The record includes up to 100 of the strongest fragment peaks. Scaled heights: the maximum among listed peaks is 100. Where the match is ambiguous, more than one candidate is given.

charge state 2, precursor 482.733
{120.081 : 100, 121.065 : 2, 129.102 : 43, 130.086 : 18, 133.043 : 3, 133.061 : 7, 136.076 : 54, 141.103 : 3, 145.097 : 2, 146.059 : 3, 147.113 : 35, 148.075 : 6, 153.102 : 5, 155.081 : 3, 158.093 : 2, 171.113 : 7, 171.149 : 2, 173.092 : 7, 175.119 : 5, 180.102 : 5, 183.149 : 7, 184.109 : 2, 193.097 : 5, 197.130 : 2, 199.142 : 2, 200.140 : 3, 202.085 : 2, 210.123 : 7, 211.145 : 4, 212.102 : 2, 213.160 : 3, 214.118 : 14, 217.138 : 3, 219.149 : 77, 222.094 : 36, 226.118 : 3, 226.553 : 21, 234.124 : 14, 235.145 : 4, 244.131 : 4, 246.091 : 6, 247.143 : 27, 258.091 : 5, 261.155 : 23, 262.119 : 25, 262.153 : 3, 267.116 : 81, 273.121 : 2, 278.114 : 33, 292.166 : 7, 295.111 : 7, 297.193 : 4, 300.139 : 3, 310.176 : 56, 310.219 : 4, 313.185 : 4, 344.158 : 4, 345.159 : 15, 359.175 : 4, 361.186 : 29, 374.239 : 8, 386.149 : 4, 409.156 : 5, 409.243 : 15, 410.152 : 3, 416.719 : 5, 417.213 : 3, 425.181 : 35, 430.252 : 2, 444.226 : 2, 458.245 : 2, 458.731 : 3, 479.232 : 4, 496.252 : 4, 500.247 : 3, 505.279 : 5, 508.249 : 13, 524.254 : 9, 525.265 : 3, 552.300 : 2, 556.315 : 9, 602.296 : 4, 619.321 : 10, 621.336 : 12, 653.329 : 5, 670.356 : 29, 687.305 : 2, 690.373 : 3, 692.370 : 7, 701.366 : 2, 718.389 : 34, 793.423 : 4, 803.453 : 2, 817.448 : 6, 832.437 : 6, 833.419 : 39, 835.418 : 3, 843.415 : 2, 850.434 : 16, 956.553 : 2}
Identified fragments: 147.11 = y1+ +K, 310.18 = y2+ +Y, 409.24 = y3+ +V, 556.32 = y4+ +F, 670.36 = y5+ +N, 833.42 = y6+ +Y, 417.21 = y6++, 295.11 = b2+ +MY, 409.16 = b3+ +N, 129.10 = y1-H2O+, 130.09 = y1-NH3+, 292.17 = y2-H2O+, 653.33 = y5-NH3+, 267.12 = a2+, 425.18 = internal YNF, 524.25 = internal YNFV, 120.08 = imm(F), 136.08 = imm(Y)
Candidates, best first:
1. MYNFVYK: 99%
PTMs: none; Formula: C47H65N9O11S; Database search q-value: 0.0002; Protein's organism: Fervidobacterium pennivorans; Neutral mass: 963.451 Da; Order taken from the database: none
Likely interfering peptide: IGTALFGER/2 at m/z 482.27, with 171.11 = b2+, 175.12 = y1+, 361.19 = y3+, 508.25 = y4+, 621.34 = y5+, 692.37 = y6+, 793.42 = y7+

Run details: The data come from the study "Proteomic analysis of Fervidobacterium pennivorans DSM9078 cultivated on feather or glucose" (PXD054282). Source species: Fervidobacterium pennivorans DSM 9078. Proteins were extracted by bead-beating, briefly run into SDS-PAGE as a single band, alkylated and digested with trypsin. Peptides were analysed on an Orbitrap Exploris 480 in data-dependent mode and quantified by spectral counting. Recorded for this sample: strain: DSM 9078; genome: CP003260. Proteolysis: trypsin. The data come from Orbitrap Exploris 480.